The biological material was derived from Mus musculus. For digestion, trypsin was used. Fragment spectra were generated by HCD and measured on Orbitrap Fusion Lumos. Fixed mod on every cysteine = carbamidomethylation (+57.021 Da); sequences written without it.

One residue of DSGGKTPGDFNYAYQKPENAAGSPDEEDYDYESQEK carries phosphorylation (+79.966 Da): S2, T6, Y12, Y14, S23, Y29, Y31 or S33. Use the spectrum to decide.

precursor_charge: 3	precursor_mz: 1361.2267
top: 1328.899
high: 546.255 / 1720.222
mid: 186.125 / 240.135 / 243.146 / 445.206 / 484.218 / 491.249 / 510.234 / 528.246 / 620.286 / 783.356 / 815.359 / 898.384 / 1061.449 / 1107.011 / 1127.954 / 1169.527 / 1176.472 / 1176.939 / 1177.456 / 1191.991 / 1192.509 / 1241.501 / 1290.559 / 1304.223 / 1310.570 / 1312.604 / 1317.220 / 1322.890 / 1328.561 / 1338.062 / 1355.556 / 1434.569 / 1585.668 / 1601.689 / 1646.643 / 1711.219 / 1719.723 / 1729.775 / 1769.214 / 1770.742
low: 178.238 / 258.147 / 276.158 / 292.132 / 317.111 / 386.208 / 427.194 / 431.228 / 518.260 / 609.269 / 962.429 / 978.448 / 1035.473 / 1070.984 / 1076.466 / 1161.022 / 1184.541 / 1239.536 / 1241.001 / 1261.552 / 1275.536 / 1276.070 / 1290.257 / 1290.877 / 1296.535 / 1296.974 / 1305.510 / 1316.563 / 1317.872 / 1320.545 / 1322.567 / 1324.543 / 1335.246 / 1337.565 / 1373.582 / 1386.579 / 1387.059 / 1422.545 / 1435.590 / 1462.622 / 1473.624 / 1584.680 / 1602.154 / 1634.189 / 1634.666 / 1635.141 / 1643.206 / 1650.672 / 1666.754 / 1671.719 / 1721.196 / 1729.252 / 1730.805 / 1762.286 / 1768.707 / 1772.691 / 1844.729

The site is S23, and the peptide is written DSGGKTPGDFNYAYQKPENAAGS[Phospho]PDEEDYDYESQEK. The ion evidence from y8 at 1061.449, y11 at 1434.569 and y13 at 1646.643 matches a modified S23 and not a modification on Y29. ion(s): y6 at 783.356, y8 at 1061.449 and y13 at 1646.643 | fits: S23 | does not fit: Y31. Ion evidence (y20 2+ at 1176.939, b15 at 1601.689 and b16 at 1729.775) fits S23, not Y14.

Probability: 99%
What each peak is: 546.255 (b6); 1720.222 (y30-H3PO4 2+ isotope); 783.356 (y6); 1322.890 (y35 3+); 1328.561 (prec-H3PO4 3+); 1646.643 (y13); 491.249 (y4); 445.206 (b5); 1061.449 (y8); 1169.527 (b23-H3PO4 2+); 1769.214 (y30 2+ isotope); 1355.556 (prec-NH3 3+); 1719.723 (y30-H3PO4 2+); 815.359 (b9); 1434.569 (y11); 620.286 (y5); 1601.689 (b15); 1127.954 (y20-H3PO4 2+); 1241.501 (y21 2+ isotope); 898.384 (y7); 1729.775 (b16); 1176.939 (y20 2+); 1338.062 (y23-H3PO4 2+ isotope); 1176.472 (y9); 1310.570 (b13); 1191.991 (y21-H3PO4 2+); 528.246 (b6-H2O); 186.125 (internal-GK); 243.146 (internal-GGK); 1239.536 (b12); 1076.466 (b11); 1305.510 (y10); 1473.624 (b14); 317.111 (b4); 276.158 (y2); 1768.707 (y30 2+); 1772.691 (y15-H3PO4); 1324.543 (b25 2+); 258.147 (y2-H2O); 292.132 (internal-YQ); 962.429 (b10); 978.448 (b18 2+); 518.260 (a6); 1241.001 (y21 2+); 1584.680 (b15-NH3); 1070.984 (b20 2+); 386.208 (y3-H2O); 427.194 (b5-H2O); 1337.565 (y23-H3PO4 2+); 1035.473 (b19 2+)